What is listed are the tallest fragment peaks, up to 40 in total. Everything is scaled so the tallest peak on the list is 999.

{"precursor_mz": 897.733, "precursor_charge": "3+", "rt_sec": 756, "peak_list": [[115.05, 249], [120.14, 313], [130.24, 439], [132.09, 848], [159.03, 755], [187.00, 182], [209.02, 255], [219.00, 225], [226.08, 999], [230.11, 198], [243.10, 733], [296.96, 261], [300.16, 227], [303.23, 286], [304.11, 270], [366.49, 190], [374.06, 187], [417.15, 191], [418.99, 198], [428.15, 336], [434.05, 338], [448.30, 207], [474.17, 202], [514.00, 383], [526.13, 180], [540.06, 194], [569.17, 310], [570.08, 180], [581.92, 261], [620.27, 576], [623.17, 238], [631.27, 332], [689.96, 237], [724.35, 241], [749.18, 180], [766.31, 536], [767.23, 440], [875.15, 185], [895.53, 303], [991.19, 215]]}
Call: NQGQC[Carbamidomethyl]GSC[Carbamidomethyl]WAFSATGALEGQMFRK (90%)
Chemical formula: C113H171N35O36S3
Monoisotopic mass: 2690.1788 Da
Cleavages seen: 6 of 23
Annotated peaks: 226.08 -> b2-NH3 or y3^2+, 159.03 -> immonium W, 243.10 -> b2, 766.31 -> y6, 428.15 -> b4, 120.14 -> immonium F, 895.53 -> y7, 303.23 -> y2, 300.16 -> b3, 448.30 -> y7^2+

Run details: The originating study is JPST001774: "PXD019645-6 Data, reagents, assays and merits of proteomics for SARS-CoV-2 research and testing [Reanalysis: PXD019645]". Digestion protease: trypsin. Recorded on Orbitrap Fusion Lumos. Fragments were measured at unit resolution, so match them within 0.5 m/z.